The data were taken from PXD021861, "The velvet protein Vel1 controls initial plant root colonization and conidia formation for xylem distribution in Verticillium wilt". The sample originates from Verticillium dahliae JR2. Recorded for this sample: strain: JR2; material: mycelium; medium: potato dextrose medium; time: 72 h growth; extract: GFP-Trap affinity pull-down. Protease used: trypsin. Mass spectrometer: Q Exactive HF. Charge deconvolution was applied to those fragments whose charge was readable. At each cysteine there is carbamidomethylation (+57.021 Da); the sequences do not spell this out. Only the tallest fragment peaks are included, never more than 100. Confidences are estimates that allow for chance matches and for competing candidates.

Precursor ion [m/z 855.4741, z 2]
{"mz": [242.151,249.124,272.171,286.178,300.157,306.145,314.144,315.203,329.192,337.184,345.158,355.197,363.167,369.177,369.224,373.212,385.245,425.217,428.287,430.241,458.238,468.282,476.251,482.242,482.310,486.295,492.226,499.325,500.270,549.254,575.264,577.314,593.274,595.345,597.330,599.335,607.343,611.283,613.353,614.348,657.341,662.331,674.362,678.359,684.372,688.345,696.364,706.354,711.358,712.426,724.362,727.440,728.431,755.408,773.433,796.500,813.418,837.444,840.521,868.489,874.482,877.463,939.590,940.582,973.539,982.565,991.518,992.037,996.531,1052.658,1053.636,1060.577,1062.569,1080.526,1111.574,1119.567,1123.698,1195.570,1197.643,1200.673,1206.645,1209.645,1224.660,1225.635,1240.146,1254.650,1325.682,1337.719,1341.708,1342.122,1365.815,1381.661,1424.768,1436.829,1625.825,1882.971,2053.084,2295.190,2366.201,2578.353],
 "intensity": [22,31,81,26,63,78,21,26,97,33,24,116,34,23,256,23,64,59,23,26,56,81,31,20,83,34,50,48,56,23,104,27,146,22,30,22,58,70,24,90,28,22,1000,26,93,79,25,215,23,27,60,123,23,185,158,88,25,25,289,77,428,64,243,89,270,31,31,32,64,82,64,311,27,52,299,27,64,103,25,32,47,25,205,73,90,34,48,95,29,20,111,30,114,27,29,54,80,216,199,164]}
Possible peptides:
- TALSLIDQLASDLPPR - 0.99
PTMs: none; Molecular formula: C75H128N20O25; Monoisotopic mass: 1708.9359 Da; Error: -1.3 ppm; Matched intensity: 23%; Cleavages seen: 12 of 15; Stretches of unproven order: T1-L3, P15-R16
Peak identities:
- y2 +PR, 272.171
- y3 +P, 369.224
- y4 +L, 482.310
- y5 +D, 597.330
- y6 +S, 684.372
- y7 +A, 755.408
- y8 +L, 868.489
- y9 +Q, 996.531
- y10 +D, 1111.574
- y11 +I, 1224.660
- y12 +L, 1337.719
- y13 +S, 1424.768
- b3 +TAL, 286.178
- b4 +S, 373.212
- b5 +L, 486.295
- b13, 1341.708
- y11-H2O, 1206.645
- b4-H2O, 355.197
- b5-H2O, 468.282
- internal ALSL, 385.245